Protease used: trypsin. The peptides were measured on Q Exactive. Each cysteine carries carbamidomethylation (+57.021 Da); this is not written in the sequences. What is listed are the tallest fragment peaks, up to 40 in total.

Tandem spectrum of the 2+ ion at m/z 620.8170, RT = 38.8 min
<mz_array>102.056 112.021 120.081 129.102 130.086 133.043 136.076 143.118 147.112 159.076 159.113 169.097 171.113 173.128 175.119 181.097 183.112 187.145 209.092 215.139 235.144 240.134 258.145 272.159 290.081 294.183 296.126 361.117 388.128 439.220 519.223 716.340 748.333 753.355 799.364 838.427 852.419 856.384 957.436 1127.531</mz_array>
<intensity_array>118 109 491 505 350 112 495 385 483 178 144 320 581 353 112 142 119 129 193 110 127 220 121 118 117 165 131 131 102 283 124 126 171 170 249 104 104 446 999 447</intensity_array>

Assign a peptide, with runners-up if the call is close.
IGITGSCLYEK
Probability: 99%

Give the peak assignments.
y8+	957.436
b2+	171.113
y1-H2O+	129.102
Imm-Y	136.076
y1+	147.112
y10+	1127.531
y7+	856.384
a2+	143.118
y1-NH3+	130.086
y3+	439.220
y6+	799.364
int TG	159.076
int IT-CO	187.145
y2-H2O+	258.145
Imm-E	102.056
int GIT	272.159
Imm-C(cam)	133.043
int IT	215.139

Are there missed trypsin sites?
None present.

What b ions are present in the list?
b2.

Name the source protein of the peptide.
gamma-glutamyl-gamma-aminobutyrate hydrolase (TPE_1543, S6A055, Treponema pedis), residues 6 to 16.